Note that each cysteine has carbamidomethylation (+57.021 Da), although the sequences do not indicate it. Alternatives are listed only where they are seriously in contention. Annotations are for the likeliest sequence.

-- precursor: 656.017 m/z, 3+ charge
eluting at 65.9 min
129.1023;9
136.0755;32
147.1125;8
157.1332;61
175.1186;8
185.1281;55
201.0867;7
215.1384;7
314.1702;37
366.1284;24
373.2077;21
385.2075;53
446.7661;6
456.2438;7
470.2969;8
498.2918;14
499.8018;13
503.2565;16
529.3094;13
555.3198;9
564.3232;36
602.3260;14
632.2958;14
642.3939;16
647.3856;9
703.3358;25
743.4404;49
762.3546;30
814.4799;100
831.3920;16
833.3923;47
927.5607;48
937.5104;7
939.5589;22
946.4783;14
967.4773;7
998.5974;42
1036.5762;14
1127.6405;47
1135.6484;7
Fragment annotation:
mz,ion
175.1186,y1
503.2565,y5
632.2958,y6
703.3358,y7
831.3920,y8
937.5104,b9
1036.5762,b10
1135.6484,b11
What it could be:
- GSPESRPLLVVQAEGSPSR (90%)
Molecular formula: C83H140N26O29; Explained intensity: 11%; Bonds covered: 7 of 18; Observed mass: 1965.029 Da
Apparently also in the isolation window: AIEALATLRPEK [z=2] - y1 147.1125, b2 185.1281, b3 314.1702, y3 373.2077, b4 385.2075, b5 498.2918, y4 529.3094, y5 642.3939, y6 743.4404, y7 814.4799, y8 927.5607, b9 939.5589, y9 998.5974, y10 1127.6405

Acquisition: The sample was digested using trypsin. The mass spectrometer used was Orbitrap Exploris 480, with HCD as the fragmentation method.